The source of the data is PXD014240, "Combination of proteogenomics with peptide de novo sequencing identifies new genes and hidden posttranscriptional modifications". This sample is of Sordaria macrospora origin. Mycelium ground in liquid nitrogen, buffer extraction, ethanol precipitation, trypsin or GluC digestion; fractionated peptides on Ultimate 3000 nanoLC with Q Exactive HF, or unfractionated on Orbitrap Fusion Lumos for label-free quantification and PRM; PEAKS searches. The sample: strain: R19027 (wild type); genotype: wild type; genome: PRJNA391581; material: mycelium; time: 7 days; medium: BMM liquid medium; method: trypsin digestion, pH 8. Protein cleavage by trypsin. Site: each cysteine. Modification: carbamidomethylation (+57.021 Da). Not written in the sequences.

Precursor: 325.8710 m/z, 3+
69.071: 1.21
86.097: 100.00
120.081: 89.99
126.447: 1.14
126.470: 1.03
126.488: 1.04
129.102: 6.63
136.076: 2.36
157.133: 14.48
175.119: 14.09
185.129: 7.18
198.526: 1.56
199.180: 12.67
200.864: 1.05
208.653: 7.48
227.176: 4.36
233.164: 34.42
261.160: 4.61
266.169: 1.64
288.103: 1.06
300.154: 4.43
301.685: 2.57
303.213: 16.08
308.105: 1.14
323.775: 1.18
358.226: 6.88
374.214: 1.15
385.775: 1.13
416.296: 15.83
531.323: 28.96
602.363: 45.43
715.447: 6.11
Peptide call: FILADIKR 99%
Modified residues: none
Monoisotopic mass: 974.5913 Da
Backbone bonds with an ion: 6 of 7
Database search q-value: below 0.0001
From protein: Uncharacterized protein (SMACR_08610, A0A8S8ZIB3)
Protein's organism: Sordaria macrospora
Precursor neutral mass: 974.591 Da
Residues the ladder does not order: F1-I2
Annotated peaks: 86.097 (Imm-L/I) | 120.081 (Imm-F) | 157.133 (internal-LA-CO) | 175.119 (y1) | 185.129 (internal-LA) | 199.180 (internal-IL-CO) | 208.653 (y3^2+) | 227.176 (internal-IL) | 233.164 (a2) | 261.160 (b2) | 266.169 (y4^2+) | 300.154 (internal-LAD) | 301.685 (y5^2+) | 303.213 (y2) | 358.226 (y6^2+) | 416.296 (y3) | 531.323 (y4) | 602.363 (y5) | 715.447 (y6)